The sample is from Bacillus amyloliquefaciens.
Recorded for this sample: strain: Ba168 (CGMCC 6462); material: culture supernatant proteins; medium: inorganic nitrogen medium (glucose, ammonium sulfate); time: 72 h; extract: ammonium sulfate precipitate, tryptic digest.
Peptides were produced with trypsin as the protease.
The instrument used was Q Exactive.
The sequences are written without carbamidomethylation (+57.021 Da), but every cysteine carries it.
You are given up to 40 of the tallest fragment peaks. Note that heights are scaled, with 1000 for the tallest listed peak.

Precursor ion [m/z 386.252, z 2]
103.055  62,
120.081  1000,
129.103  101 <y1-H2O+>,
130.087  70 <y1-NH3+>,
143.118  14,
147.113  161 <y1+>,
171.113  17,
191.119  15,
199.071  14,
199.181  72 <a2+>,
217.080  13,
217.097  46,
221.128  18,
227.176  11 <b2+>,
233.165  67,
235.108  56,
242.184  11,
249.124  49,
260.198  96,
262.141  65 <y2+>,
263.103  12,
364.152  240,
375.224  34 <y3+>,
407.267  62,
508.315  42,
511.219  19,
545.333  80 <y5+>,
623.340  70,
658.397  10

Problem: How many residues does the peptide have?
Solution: Its length is 7 residues.

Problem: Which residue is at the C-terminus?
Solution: Lysine, written K.

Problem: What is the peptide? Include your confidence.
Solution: LIAVLDK, strong

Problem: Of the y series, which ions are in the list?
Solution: y1, y2, y3 and y5.

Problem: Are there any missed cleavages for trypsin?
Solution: Zero.

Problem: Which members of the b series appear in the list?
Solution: b2.